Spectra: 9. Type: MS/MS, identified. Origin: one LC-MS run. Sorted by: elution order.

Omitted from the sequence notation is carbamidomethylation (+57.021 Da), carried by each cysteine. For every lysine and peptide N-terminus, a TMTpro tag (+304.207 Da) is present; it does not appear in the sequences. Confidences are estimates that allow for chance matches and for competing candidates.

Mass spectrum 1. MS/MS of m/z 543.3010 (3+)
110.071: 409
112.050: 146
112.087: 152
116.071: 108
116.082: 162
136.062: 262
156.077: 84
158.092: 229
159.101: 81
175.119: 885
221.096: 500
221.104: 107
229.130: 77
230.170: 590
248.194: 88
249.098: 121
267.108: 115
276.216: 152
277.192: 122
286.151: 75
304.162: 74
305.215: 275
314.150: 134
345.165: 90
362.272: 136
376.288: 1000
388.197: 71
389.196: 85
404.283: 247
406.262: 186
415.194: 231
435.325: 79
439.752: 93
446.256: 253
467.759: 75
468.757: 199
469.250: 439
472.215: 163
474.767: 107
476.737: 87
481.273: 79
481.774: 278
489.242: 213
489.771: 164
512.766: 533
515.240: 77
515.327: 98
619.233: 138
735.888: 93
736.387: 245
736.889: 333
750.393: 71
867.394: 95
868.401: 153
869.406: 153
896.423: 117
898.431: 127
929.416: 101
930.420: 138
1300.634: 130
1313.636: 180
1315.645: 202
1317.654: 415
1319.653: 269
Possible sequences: {"ESKNEQER": "90%"}
Assigned peaks: 175.119 -> y1, 305.215 -> whole tag, 415.194 -> y3-NH3, 158.092 -> y1-NH3, 406.262 -> a1, 112.087 -> imm. R-NH3, 286.151 -> y2-H2O, 304.162 -> y2

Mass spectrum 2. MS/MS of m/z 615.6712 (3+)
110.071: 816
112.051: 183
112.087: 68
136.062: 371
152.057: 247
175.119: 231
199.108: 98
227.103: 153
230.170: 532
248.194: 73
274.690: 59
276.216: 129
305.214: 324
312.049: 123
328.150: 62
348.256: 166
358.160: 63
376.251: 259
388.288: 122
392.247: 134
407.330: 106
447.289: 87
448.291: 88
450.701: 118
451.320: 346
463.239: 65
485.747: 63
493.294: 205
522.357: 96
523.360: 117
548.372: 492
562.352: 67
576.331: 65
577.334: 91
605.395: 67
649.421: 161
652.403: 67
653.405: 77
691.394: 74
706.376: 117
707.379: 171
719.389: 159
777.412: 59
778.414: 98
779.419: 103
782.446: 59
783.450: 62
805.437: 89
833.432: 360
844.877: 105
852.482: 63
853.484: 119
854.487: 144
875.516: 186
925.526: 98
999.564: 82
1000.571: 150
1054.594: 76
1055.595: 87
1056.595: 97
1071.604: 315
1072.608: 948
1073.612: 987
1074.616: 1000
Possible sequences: {"STPENHPETPK": "99%"}
Assigned peaks: 110.071 -> imm. H, 548.372 -> y2, 833.432 -> b5, 451.320 -> y1, 305.214 -> whole tag, 493.294 -> b2, 875.516 -> y5, 649.421 -> y3, 719.389 -> b4, 392.247 -> b1, 805.437 -> a5, 691.394 -> a4, 562.352 -> a3, 485.747 -> b6++, 328.150 -> int. TPE, 274.690 -> y2++

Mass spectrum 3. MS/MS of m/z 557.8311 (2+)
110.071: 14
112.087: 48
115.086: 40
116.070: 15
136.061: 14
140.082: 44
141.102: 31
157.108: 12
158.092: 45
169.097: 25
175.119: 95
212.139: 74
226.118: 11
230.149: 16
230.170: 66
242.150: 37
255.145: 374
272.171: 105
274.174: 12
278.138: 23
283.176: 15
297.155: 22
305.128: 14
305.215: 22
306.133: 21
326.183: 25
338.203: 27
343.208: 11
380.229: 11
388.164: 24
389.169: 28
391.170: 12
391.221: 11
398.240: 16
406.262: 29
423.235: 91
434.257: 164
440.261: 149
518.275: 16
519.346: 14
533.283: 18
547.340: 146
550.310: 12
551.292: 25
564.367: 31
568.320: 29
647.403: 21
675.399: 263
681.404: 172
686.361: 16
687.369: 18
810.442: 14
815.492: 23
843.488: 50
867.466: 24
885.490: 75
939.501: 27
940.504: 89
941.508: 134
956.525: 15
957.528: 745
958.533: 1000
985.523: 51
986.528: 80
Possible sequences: {"EIQPAPR": "99%"}
Assigned peaks: 255.145 -> y2-NH3, 675.399 -> b3, 681.404 -> y6, 434.257 -> b1, 440.261 -> y4, 547.340 -> b2, 272.171 -> y2, 175.119 -> y1, 423.235 -> y4-NH3, 843.488 -> b5, 112.087 -> imm. R-NH3, 158.092 -> y1-NH3, 406.262 -> a1, 568.320 -> y5, 551.292 -> y5-NH3, 326.183 -> y3-NH3, 815.492 -> a5, 297.155 -> int. QPA, 305.215 -> whole tag, 647.403 -> a3, 519.346 -> a2, 157.108 -> y1-H2O, 343.208 -> y3

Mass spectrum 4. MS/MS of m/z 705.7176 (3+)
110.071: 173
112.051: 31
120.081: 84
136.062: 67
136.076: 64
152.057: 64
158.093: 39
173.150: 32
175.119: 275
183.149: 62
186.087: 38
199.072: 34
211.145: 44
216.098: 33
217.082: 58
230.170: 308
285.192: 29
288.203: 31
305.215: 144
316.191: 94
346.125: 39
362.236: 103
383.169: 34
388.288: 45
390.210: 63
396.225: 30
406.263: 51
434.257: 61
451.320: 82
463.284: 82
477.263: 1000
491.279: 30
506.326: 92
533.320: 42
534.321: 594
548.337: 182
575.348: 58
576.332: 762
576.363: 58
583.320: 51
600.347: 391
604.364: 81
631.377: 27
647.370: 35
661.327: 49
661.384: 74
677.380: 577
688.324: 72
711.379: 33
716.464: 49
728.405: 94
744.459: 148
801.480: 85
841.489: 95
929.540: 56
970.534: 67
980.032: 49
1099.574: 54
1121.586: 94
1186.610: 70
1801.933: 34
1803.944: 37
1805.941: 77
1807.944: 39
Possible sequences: {"TGAPLGQSEELQPLSQR": "99%"}
Assigned peaks: 534.321 -> b3, 600.347 -> y5, 175.119 -> y1, 744.459 -> b5, 305.215 -> whole tag, 841.489 -> y7, 728.405 -> y6, 506.326 -> a3, 801.480 -> b6, 463.284 -> b2, 1186.610 -> y10, 970.534 -> y8, 390.210 -> y3, 183.149 -> int. PL-CO, 217.082 -> int. SE, 929.540 -> b7, 1099.574 -> y9, 406.263 -> b1, 583.320 -> y5-NH3, 716.464 -> a5, 211.145 -> int. PL, 346.125 -> int. SEE, 158.093 -> y1-NH3, 186.087 -> int. GQ, 199.072 -> int. SE-H2O, 216.098 -> int. QS, 711.379 -> y6-NH3, 396.225 -> int. PLGQ, 631.377 -> b4

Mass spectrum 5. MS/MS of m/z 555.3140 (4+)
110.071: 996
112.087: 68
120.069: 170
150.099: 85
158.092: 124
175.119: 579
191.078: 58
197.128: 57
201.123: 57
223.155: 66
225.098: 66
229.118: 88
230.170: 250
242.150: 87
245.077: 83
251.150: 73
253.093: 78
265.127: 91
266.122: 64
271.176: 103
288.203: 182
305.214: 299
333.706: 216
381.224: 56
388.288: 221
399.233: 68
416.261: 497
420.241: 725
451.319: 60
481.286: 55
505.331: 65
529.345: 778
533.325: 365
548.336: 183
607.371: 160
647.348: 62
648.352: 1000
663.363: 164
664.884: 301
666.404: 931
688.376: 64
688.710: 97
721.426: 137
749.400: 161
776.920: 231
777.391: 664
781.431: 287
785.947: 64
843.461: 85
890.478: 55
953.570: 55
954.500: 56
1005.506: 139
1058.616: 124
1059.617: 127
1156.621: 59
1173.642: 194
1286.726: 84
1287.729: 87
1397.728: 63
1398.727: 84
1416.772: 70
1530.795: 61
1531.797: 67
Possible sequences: {"DLDELDKDHLQLR": "99%"}
Assigned peaks: 648.352 -> b3, 110.071 -> imm. H, 666.404 -> y5, 529.345 -> y4, 420.241 -> b1, 777.391 -> b4, 175.119 -> y1, 416.261 -> y3, 533.325 -> b2, 664.884 -> y8++, 305.214 -> whole tag, 781.431 -> y6, 776.920 -> b8++, 333.706 -> y5++, 548.336 -> int. DK, 288.203 -> y2, 663.363 -> int. DKD, 749.400 -> a4, 607.371 -> y7++, 1005.506 -> b6, 721.426 -> y9++, 158.092 -> y1-NH3, 271.176 -> y2-NH3, 229.118 -> int. LD, 242.150 -> int. LQ, 843.461 -> y11++, 245.077 -> int. DE, 253.093 -> int. DH, 251.150 -> int. HL, 399.233 -> y3-NH3, 112.087 -> imm. R-NH3, 223.155 -> int. HL-CO, 225.098 -> int. DH-CO, 505.331 -> a2, 785.947 -> y10++, 201.123 -> int. LD-CO, 890.478 -> b5, 481.286 -> y9+++

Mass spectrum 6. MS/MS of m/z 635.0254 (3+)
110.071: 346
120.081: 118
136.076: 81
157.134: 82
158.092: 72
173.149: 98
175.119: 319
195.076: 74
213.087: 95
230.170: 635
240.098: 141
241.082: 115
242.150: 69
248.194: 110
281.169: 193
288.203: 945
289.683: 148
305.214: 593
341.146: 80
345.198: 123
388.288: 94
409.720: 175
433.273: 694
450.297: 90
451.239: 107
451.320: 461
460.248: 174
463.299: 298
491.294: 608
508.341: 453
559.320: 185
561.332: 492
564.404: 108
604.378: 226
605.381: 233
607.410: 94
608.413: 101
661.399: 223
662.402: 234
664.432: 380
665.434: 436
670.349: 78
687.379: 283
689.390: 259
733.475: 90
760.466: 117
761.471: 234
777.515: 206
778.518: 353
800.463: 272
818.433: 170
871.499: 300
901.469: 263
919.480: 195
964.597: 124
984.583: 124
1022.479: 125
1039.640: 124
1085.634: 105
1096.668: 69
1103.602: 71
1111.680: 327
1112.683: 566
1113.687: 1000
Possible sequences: {"QQQETLAIQVGDLR": "99%"}
Assigned peaks: 288.203 -> y2, 433.273 -> b1, 305.214 -> whole tag, 561.332 -> b2, 175.119 -> y1, 871.499 -> y8, 687.379 -> y6, 800.463 -> y7, 901.469 -> b5-H2O, 689.390 -> b3, 661.399 -> a3, 919.480 -> b5, 559.320 -> y5, 460.248 -> y4, 818.433 -> b4, 984.583 -> y9, 1085.634 -> y10, 670.349 -> y6-NH3, 158.092 -> y1-NH3, 1103.602 -> b7

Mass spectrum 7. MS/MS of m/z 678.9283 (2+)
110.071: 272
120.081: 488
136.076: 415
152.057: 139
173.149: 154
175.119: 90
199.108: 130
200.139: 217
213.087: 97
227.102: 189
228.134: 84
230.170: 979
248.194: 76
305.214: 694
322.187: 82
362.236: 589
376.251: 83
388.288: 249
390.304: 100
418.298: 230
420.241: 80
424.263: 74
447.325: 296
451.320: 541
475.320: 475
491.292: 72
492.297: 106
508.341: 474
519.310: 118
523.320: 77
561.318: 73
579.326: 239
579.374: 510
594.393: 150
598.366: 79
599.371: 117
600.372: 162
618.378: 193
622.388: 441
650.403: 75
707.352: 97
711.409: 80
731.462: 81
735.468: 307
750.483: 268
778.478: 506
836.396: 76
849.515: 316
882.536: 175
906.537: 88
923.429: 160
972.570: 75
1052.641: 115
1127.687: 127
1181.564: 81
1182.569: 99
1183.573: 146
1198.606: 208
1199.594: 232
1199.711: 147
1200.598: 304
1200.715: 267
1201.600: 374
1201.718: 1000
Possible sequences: {"GLFGVAGK": "99%"}
Assigned peaks: 305.214 -> whole tag, 362.236 -> b1, 451.320 -> y1, 579.374 -> y3, 778.478 -> b5, 120.081 -> imm. F, 475.320 -> b2, 508.341 -> y2, 622.388 -> b3, 849.515 -> b6, 735.468 -> y5, 447.325 -> a2, 750.483 -> a5, 882.536 -> y6, 594.393 -> a3, 906.537 -> b7, 228.134 -> int. GVA

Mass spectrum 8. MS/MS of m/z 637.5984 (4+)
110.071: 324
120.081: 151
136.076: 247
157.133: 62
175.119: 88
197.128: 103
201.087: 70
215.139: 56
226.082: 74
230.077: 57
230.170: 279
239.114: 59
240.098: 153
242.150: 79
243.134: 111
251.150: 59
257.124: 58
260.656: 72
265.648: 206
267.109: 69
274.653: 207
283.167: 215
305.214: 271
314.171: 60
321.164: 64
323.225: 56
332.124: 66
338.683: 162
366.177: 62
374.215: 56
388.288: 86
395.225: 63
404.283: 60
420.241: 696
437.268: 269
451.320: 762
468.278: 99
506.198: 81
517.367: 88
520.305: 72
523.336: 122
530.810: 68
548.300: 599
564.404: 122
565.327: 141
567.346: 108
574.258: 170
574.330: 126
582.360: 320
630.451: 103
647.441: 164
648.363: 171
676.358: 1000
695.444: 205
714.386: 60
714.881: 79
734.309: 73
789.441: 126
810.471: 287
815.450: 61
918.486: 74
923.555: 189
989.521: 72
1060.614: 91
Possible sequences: {"DQQLEALQQEHLDLMK": "99%"}
Assigned peaks: 676.358 -> b3, 451.320 -> y1, 420.241 -> b1, 548.300 -> b2, 110.071 -> imm. H, 582.360 -> y2, 810.471 -> y4, 305.214 -> whole tag, 283.167 -> y2-NH3++, 695.444 -> y3, 923.555 -> y5, 648.363 -> a3, 789.441 -> b4, 243.134 -> int. LE, 1060.614 -> y6, 242.150 -> int. QL, 714.881 -> y9-NH3++, 918.486 -> b5, 989.521 -> b6, 520.305 -> a2, 201.087 -> int. EA, 267.109 -> int. EH, 530.810 -> y6++, 366.177 -> int. HLD, 815.450 -> y11++, 714.386 -> y9-H2O++, 314.171 -> int. LEA, 239.114 -> int. EH-CO, 251.150 -> int. HL, 257.124 -> int. QQ, 215.139 -> int. LE-CO

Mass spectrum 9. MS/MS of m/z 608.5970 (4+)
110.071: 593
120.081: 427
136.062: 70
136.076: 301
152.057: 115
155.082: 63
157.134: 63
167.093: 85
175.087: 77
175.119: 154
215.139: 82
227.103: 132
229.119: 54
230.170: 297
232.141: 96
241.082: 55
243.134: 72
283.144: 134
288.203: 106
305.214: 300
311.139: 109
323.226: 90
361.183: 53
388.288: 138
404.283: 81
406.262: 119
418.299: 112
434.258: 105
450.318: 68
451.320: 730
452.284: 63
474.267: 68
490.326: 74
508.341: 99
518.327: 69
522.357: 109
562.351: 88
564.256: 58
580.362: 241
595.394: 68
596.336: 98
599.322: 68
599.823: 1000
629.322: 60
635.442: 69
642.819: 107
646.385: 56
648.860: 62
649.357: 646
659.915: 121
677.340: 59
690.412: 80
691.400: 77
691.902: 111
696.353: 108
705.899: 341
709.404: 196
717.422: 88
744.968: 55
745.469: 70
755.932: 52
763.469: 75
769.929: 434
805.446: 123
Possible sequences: {"EVPRAPEDVIQALEEK": "99%"}
Assigned peaks: 599.823 -> b8++, 451.320 -> y1, 649.357 -> b9++, 769.929 -> b11++, 705.899 -> b10++, 305.214 -> whole tag, 580.362 -> y2, 709.404 -> y3, 227.103 -> int. PE, 805.446 -> b12++, 406.262 -> a1, 434.258 -> b1, 562.351 -> y2-H2O, 215.139 -> int. LE-CO, 691.400 -> y3-H2O, 243.134 -> int. LE

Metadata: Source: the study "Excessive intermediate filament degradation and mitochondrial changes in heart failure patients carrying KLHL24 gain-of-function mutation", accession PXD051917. The sample was prepared from Homo sapiens. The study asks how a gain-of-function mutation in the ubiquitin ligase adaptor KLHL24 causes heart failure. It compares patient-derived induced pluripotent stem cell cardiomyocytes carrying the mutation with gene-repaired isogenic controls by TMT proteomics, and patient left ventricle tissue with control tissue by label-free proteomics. Digestion was done with trypsin. How were the spectra acquired? On Orbitrap Exploris 480, using HCD.